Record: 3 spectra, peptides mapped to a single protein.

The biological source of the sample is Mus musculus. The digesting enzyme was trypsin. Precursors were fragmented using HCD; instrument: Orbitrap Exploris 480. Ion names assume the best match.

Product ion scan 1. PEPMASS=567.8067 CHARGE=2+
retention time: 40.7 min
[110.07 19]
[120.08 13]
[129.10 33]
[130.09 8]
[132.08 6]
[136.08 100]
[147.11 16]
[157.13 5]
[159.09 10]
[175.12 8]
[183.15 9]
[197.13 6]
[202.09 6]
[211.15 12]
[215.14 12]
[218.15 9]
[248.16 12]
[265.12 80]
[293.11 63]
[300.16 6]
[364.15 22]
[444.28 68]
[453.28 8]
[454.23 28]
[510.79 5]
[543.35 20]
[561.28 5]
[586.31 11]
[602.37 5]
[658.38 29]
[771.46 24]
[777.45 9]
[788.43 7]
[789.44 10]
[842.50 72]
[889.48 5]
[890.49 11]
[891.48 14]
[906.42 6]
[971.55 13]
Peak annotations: y1 +K (147.11), y2 +T (248.16), y4 +PV (444.28), y5 +V (543.35), y6 +D (658.38), y7 +L (771.46), y8 +A (842.50), y9 +E (971.55), b2 +YE (293.11), b3 +A (364.15), y1-H2O (129.10), y1-NH3 (130.09), a2 (265.12), int VP (197.13), int ALD (300.16), Imm-Y (136.08)
Ranking:
* YEALDVPVTK [99%]

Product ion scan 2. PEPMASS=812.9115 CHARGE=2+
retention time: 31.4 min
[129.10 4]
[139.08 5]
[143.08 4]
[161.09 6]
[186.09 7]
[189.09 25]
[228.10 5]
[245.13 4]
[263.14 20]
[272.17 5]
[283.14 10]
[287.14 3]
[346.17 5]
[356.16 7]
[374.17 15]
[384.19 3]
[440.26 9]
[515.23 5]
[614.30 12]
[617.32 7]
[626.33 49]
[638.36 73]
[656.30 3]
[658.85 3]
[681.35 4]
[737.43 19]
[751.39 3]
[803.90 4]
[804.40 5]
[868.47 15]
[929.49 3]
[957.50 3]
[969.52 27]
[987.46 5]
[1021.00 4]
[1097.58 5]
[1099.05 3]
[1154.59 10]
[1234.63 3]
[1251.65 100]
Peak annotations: y2 +PR (272.17), y4 +PA (440.26), y6 +PT (638.36), y7 +V (737.43), y8 +M (868.47), y9 +T (969.52), y10 +Q (1097.58), y11 +G (1154.59), y12 +P (1251.65), y12^2 (626.33), b2 +ST (189.09), b4 +GQ (374.17), b7 +PGQ (656.30), b10 +TMV (987.46), y12-NH3 (1234.63), y12-H2O^2 (617.32), y13-H2O^2 (681.35), b3-H2O (228.10), b4-H2O (356.16), a2 (161.09), a4 (346.17), precursor-H2O^2 (803.90), precursor-NH3^2 (804.40), int GQ (186.09), int GQP (283.14), int TGQ (287.14), int TGQP (384.19), int PGQTM (515.23), int PGQTMV (614.30)
Ranking:
* STGQPGQTMVPTPAPR [99%]

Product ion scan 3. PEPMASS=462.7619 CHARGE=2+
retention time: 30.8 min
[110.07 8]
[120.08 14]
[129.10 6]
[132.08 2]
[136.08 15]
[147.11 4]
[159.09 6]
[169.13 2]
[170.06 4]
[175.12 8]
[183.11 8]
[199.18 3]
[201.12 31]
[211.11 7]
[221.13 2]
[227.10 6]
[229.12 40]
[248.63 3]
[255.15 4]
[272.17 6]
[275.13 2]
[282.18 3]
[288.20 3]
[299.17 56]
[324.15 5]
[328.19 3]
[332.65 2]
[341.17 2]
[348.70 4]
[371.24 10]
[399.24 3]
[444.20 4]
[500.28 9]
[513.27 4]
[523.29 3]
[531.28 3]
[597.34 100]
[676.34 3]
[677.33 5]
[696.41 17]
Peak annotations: y1 +R (175.12), y2 +P (272.17), y3 +V (371.24), y4 +E (500.28), y5 +P (597.34), y5^2 (299.17), y6 +V (696.41), y6^2 (348.70), b2 +EV (229.12), b3 +V (328.19), y2-NH3 (255.15), b2-H2O (211.11), a2 (201.12), int PE (227.10)
Ranking:
* EVVPEVPR [99%]

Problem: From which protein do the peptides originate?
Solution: EH domain-binding protein 1-like protein 1 (Ehbp1l1, Q99MS7).